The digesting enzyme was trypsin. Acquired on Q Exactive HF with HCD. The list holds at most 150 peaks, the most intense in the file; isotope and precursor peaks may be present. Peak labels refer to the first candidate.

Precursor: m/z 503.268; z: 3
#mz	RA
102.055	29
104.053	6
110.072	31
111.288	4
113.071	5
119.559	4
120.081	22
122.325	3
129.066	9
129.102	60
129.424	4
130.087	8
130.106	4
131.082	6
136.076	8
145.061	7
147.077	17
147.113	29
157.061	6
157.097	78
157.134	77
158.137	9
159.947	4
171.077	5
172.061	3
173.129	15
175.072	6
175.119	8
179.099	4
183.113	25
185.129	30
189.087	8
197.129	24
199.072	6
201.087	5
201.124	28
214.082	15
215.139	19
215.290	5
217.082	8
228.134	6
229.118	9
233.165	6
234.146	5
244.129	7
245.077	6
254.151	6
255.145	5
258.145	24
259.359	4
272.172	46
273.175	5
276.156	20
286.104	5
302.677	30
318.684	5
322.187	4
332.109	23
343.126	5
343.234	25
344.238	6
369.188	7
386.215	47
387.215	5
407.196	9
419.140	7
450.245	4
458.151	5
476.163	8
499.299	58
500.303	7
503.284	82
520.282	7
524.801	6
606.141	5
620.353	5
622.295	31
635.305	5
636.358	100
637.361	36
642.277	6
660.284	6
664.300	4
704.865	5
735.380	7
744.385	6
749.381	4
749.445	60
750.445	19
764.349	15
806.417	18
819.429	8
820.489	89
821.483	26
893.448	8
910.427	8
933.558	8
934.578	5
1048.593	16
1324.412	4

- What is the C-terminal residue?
  Residue: arginine (R).

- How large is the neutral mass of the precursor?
  Taking the proton mass 1.00728 off the m/z and then multiplying by 3 gives 1506.782 Da.

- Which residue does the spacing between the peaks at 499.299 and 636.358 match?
  The difference is 137.059, which corresponds to histidine (H), residue mass 137.059.

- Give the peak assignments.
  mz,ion
175.119,y1+
272.172,y2+
386.215,y3+
499.299,y4+
636.358,y5+
318.684,y5++
749.445,y6+
820.489,y7+
933.558,y8+
1048.593,y9+
524.801,y9++
704.865,y13++
157.097,b2+
244.129,b3+
255.145,y2-NH3+
369.188,y3-NH3+
129.102,a2+
145.061,internal GS
147.077,internal SS-CO
157.061,internal SS-H2O
157.134,internal IA-CO
175.072,internal SS
185.129,internal IA
189.087,internal SE-CO
199.072,internal SE-H2O
201.124,internal DI-CO
217.082,internal SE
228.134,internal IN
229.118,internal DI
245.077,internal ED
322.187,internal ALH
332.109,internal SED
419.140,internal SSED
102.055,Imm-E
110.072,Imm-H
130.106,a2+ isotope
158.137,internal IA-CO isotope
273.175,y2+ isotope
387.215,y3+ isotope
500.303,y4+ isotope
637.361,y5+ isotope
750.445,y6+ isotope

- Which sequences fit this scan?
  VGSSEDIALHINPR
Estimated confidence: almost certain, 99%

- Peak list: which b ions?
  b2 and b3.

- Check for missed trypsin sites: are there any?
  Zero missed sites.